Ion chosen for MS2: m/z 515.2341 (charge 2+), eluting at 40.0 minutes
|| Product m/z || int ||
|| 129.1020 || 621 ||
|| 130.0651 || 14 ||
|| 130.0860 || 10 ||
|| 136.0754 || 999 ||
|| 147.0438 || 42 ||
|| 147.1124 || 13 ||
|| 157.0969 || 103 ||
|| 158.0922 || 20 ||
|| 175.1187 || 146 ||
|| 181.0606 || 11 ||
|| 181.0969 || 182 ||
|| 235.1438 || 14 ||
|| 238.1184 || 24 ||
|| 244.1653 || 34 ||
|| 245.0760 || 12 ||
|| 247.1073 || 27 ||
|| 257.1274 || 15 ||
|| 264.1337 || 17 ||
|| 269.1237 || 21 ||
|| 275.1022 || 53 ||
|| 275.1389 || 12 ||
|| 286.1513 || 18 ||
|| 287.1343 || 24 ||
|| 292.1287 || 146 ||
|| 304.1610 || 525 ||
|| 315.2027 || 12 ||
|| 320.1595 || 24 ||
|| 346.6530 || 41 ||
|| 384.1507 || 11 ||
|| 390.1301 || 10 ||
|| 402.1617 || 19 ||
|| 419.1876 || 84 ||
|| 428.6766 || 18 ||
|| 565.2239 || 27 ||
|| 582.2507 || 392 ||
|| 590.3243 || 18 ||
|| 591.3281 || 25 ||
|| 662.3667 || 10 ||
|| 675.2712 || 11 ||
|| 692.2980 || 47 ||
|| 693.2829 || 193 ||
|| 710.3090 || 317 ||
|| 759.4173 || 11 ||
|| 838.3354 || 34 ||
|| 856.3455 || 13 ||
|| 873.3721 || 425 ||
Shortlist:
- GVYQYDER (almost certain, 99%)
Modified residues: none
Elemental formula: C45H64N12O16
Error: -2.6 ppm
Explained intensity: 87%
Cleavages seen: 6 of 7
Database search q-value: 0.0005
Order not shown by the fragments: G1-V2
Ion assignments: 136.0754 [imm. Y] | 129.1020 [a2] | 304.1610 [y2] | 873.3721 [y6] | 582.2507 [y4] | 710.3090 [y5] | 693.2829 [y5-NH3] | 292.1287 [internal YQ] | 175.1187 [y1] | 157.0969 [b2] | 419.1876 [y3] | 692.2980 [y5-H2O] | 346.6530 [y5-H2O²⁺] | 565.2239 [y4-NH3] | 287.1343 [y2-NH3] | 320.1595 [b3] | 158.0922 [y1-NH3] | 402.1617 [y3-NH3] | 428.6766 [y6-NH3²⁺] | 286.1513 [y2-H2O] | 264.1337 [internal YQ-CO] | 856.3455 [y6-NH3] | 245.0760 [internal DE]

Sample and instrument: The sample derives from Marchantia polymorpha. Peptides were produced with trypsin as the protease. The fragmentation method was HCD, and the measurements were made on Orbitrap Exploris 480.